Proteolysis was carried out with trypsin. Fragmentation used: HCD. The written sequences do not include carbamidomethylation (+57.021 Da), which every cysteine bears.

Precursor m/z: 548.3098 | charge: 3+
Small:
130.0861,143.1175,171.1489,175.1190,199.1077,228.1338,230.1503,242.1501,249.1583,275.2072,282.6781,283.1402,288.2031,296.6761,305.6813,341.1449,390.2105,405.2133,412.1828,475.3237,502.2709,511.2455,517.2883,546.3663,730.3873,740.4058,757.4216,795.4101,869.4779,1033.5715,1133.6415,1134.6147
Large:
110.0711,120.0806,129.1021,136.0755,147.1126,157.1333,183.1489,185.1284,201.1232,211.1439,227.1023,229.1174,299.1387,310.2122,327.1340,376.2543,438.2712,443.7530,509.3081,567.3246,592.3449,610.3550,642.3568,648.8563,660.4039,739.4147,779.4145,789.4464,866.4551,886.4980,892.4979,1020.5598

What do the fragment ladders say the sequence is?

The precursor appears at m/z 548.3098 with charge 3+; its neutral mass is 1641.908 Da.

Beginning at water plus a proton (19.018), read the y ions from the C-terminus:
y1 147.1126: +128.0948 = K
y2 275.2072: +128.0946 = K
y3 376.2543: +101.0471 = T
y4 475.3237: +99.0694 = V
y5 546.3663: +71.0426 = A
y6 660.4039: +114.0376 = N
y7 789.4464: +129.0425 = E
y8 886.4980: +97.0516 = P
y9 1033.5715: +147.0735 = F
y10 1134.6147: +101.0432 = T
Last y ion to whole peptide (MH+): 508.30 = a stretch that the mass alone does not identify

For the b series, read from the N-terminus and start from a proton (1.007):
b2 211.1439: +210.1366 = maybe L/I + P; order not shown
b3 310.2122: +99.0683 = V
b4 438.2712: +128.0590 = Q
b5 509.3081: +71.0369 = A
b6 610.3550: +101.0469 = T
b7 757.4216: +147.0666 = F

These singly charged ions give only part of the sequence: [gap 210.1366]VQATFPENAVTKK.

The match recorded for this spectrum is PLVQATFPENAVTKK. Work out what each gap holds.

PL weighs 210.137, for the gap of 210.1366.
The peptide's calculated mass is 1641.909 Da.

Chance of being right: 99%
Peak labels: 120.08 imm. F | 129.10 y1-18 | 130.09 y1-17 | 147.11 y1 | 183.15 a2 | 199.11 int PE-28 | 201.12 int VT | 211.14 b2 | 227.10 int PE | 228.13 int VQ | 230.15 int TK | 275.21 y2 | 310.21 b3 | 341.14 int PEN | 376.25 y3 | 412.18 int PENA | 438.27 b4 | 443.75 y8^2+ | 475.32 y4 | 509.31 b5 | 517.29 y9^2+ | 546.37 y5 | 592.34 b6-18 | 610.36 b6 | 660.40 y6 | 739.41 b7-18 | 757.42 b7 | 789.45 y7 | 869.48 y8-17 | 886.50 y8 | 1033.57 y9 | 1134.61 y10